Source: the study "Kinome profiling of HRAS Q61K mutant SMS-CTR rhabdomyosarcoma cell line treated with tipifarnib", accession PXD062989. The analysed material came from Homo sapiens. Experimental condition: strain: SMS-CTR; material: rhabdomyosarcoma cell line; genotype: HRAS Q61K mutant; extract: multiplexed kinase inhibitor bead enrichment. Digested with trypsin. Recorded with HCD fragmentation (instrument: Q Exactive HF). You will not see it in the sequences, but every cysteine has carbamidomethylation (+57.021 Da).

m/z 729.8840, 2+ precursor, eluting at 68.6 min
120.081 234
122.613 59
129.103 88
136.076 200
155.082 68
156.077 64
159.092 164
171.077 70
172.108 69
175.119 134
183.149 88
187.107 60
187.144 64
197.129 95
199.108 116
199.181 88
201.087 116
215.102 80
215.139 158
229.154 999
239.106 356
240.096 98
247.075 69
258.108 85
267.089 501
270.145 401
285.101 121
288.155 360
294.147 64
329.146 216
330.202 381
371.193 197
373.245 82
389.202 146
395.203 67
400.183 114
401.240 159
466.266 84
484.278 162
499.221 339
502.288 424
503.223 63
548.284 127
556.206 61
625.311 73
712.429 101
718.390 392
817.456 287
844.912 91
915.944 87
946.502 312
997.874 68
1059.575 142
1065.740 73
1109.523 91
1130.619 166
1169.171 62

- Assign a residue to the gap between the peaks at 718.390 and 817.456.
  The observed gap, 99.066, agrees with the residue mass of valine (V), 99.068.

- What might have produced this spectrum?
  AEQAIEVGIFPER (high, 99%)

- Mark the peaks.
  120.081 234 Imm-F
122.613 59 n/a
129.103 88 n/a
136.076 200 n/a
155.082 68 n/a
156.077 64 n/a
159.092 164 n/a
171.077 70 n/a
172.108 69 n/a
175.119 134 y1+
183.149 88 n/a
187.107 60 n/a
187.144 64 n/a
197.129 95 n/a
199.108 116 n/a
199.181 88 n/a
201.087 116 b2+
215.102 80 n/a
215.139 158 n/a
229.154 999 n/a
239.106 356 n/a
240.096 98 n/a
247.075 69 n/a
258.108 85 n/a
267.089 501 n/a
270.145 401 n/a
285.101 121 n/a
288.155 360 n/a
294.147 64 n/a
329.146 216 b3+
330.202 381 n/a
371.193 197 n/a
373.245 82 n/a
389.202 146 n/a
395.203 67 n/a
400.183 114 b4+
401.240 159 n/a
466.266 84 n/a
484.278 162 n/a
499.221 339 n/a
502.288 424 n/a
503.223 63 n/a
548.284 127 y4+
556.206 61 n/a
625.311 73 n/a
712.429 101 n/a
718.390 392 y6+
817.456 287 y7+
844.912 91 n/a
915.944 87 n/a
946.502 312 y8+
997.874 68 n/a
1059.575 142 y9+
1065.740 73 n/a
1109.523 91 n/a
1130.619 166 y10+
1169.171 62 n/a

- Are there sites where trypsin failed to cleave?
  No missed sites.

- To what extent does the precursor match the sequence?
  Against the calculated m/z of 729.8830, the error is +1.4 ppm.

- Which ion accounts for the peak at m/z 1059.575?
  Peak m/z 1059.575 -> y9+: the last 9 residues (IEVGIFPER), charge 1+.